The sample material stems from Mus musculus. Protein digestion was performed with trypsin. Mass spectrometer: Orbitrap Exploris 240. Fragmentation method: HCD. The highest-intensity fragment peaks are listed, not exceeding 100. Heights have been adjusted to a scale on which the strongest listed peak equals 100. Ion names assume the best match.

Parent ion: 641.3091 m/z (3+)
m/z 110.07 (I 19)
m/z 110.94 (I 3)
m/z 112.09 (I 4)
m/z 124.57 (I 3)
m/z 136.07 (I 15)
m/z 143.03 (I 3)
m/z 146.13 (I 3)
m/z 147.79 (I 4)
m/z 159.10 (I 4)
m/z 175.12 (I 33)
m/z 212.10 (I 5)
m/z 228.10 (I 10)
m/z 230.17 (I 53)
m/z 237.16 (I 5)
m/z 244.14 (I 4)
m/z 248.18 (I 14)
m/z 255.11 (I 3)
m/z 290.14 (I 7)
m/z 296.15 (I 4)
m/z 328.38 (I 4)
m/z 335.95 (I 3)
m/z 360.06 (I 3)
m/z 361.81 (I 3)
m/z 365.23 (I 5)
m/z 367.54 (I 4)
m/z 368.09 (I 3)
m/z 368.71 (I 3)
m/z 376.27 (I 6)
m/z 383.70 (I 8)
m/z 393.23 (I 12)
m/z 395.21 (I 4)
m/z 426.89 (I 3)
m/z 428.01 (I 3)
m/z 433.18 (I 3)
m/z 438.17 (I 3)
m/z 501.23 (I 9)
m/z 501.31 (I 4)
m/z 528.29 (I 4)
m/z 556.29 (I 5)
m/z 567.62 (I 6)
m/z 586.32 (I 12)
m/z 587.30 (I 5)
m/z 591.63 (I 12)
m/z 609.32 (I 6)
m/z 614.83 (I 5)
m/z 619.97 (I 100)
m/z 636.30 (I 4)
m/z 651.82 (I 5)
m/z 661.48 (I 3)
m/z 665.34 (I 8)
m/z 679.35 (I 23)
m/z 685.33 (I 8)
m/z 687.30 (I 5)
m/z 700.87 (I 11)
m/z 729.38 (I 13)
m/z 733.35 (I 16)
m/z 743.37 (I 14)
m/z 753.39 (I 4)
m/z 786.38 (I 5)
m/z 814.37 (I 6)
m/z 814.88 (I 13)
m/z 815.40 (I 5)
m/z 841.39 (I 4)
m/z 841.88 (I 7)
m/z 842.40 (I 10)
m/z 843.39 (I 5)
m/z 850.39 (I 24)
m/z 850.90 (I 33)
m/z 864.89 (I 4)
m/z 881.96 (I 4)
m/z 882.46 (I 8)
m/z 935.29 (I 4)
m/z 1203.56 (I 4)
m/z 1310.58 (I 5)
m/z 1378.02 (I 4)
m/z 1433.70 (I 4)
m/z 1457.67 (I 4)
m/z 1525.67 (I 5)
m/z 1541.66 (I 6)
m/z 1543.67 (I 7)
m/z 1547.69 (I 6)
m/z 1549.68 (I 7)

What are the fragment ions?
112.09 is immonium R-NH3, 136.07 is immonium Y, 175.12 is y1, 230.17 is cleaved tag, 290.14 is y2, 365.23 is a1, 393.23 is b1, 501.23 is y4-CH4SO, 528.29 is a2, 556.29 is b2, 586.32 is b5²⁺, 614.83 is b6²⁺, 619.97 is p-CH4SO³⁺, 679.35 is b7²⁺, 685.33 is b3, 687.30 is y6-CH4SO, 743.37 is b8²⁺, 786.38 is a4, 814.37 is b4

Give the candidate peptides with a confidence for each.
1) (+229.16)-YYEEK(+229.16)GEQM(+15.99)DR (very strong, 99%)

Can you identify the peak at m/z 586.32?
Identity of m/z 586.32: b5²⁺ - the first 5 residues (YYEEK), charge 2+.

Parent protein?
Intraflagellar transport protein 140 homolog (Ift140, E9PY46), residues 1074 to 1084; the same sequence is also encoded elsewhere (other genes: 1).

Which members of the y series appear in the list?
y1 and y2.

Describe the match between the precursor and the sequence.
From the calculated m/z, 641.3171, an error of -12.4 ppm follows.